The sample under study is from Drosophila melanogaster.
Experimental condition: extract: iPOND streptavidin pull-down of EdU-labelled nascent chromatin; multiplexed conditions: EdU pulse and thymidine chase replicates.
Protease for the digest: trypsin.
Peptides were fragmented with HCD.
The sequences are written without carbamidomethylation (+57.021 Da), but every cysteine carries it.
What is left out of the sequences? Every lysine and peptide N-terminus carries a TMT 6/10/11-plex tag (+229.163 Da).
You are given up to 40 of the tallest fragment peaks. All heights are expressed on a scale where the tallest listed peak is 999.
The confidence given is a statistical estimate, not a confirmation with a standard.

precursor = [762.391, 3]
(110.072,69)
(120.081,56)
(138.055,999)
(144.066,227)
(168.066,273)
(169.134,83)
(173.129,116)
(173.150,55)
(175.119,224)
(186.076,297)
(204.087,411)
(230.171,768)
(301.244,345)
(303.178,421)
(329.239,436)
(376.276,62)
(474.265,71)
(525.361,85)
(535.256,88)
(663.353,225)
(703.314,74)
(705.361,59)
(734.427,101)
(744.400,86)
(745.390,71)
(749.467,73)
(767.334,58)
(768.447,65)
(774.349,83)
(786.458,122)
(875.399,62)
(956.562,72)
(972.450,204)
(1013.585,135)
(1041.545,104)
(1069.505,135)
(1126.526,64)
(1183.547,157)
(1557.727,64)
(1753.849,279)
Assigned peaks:
- y1 +R, 175.119
- y2 +Q, 303.178
- y6, 703.314
- y7 +A, 774.349
- y8 +T, 875.399
- y9 +P, 972.450
- y10 +P, 1069.505
- y10(2+), 535.256
- y11 +G, 1126.526
- y12 +G, 1183.547
- y16, 1557.727
- y18 +PV, 1753.849
- b1 +V, 329.239
- b3 +PV, 525.361
- b6 +SSS, 786.458
- b8 +LG, 956.562
- b9 +G, 1013.585
- b6-18, 768.447
- a1, 301.244
- HexNAc fragment oxonium, 138.055
- HexNAc fragment oxonium, 144.066
- HexNAc-2H2O oxonium, 168.066
- HexNAc-H2O oxonium, 186.076
- HexNAc oxonium, 204.087
- Y0(2+), 1041.545
- whole tag, 230.171
First choice: VPVSSSLGGPPTAGNNDQR with O-linked sugar of composition HexNAc1 (+203.079 Da) (unlocalised)
Estimated confidence: fairly high, 90%
Measured neutral mass: 2284.151 Da